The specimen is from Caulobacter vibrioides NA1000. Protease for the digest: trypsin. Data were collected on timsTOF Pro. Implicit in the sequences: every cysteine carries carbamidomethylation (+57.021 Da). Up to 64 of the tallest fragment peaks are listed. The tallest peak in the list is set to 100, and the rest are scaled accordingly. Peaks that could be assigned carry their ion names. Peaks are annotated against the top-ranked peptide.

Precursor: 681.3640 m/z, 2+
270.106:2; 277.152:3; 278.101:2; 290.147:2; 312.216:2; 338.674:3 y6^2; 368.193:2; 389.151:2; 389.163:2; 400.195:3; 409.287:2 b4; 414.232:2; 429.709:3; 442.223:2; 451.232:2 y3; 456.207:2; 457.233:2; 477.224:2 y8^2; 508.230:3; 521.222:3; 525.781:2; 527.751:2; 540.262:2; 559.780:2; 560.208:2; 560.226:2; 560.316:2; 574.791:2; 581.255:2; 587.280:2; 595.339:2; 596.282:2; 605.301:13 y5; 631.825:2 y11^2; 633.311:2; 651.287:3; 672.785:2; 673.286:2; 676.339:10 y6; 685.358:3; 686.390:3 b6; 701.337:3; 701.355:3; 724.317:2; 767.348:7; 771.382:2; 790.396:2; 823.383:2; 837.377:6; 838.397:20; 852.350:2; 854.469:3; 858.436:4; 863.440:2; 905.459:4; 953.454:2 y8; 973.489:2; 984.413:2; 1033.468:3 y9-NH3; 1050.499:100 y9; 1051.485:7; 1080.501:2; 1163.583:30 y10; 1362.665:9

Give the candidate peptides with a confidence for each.
VVLPNYAGPFER
Assignment confidence: secure, 99%